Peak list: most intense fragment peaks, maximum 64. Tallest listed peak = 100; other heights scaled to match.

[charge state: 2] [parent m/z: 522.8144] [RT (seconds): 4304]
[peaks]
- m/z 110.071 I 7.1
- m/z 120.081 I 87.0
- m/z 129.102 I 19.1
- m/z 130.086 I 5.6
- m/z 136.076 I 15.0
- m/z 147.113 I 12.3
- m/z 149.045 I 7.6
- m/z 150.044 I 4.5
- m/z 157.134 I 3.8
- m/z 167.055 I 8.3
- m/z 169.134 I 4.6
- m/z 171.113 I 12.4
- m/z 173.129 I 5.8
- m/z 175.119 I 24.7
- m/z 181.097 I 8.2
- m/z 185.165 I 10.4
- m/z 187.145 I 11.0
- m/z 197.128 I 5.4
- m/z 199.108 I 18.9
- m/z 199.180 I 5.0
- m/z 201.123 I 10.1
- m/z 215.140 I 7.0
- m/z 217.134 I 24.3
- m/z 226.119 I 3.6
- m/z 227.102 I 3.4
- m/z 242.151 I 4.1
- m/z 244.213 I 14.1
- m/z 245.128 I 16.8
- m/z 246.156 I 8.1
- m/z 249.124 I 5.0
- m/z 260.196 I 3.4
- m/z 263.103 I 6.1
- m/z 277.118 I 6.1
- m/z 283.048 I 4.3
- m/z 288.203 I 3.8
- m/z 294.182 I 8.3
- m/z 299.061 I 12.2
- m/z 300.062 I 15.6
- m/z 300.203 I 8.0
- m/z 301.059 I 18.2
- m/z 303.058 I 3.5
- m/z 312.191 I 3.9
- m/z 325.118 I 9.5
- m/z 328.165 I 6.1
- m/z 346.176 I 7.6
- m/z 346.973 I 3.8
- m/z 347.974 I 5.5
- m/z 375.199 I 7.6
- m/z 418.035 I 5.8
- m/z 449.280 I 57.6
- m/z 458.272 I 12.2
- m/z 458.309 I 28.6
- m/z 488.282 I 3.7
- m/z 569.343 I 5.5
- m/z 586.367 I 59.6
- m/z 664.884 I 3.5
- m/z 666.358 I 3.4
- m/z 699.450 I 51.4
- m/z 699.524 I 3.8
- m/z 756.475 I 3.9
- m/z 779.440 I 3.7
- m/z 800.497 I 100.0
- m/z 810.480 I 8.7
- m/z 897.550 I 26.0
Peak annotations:
175.12	y(1)
288.20	y(2)
458.31	y(4)
586.37	y(5)
699.45	y(6)
800.50	y(7)
897.55	y(8)
449.28	y(8)++
245.13	b(2)
346.18	b(3)
569.34	y(5)-NH3
328.17	b(3)-H2O
217.13	a(2)
171.11	internal-GL
181.10	internal-PT-H2O
187.15	internal-TI-CO
197.13	internal-TI-H2O
199.11	internal-PT
215.14	internal-TI
242.15	internal-IQ
294.18	internal-PTI-H2O
312.19	internal-PTI
120.08	imm. F
Leading candidate: FPTIQGLIR
Certainty: 99%
Modifications: none | Chemical formula: C49H81N13O12 | Precursor error: +1.4 ppm | Matched intensity: 65% | Backbone bonds with an ion: 7 of 8 | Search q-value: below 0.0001 | Taxon: Entamoeba histolytica | Stretches of unproven order: G6-L7

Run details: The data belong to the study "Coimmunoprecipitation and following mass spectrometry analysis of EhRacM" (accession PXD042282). Sample species: Entamoeba histolytica HM-1:IMSS. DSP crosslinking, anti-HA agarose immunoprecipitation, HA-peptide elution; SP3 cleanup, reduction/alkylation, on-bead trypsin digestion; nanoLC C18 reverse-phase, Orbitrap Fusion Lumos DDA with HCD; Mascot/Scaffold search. For digestion, trypsin was used. Data acquired on Orbitrap Fusion Lumos.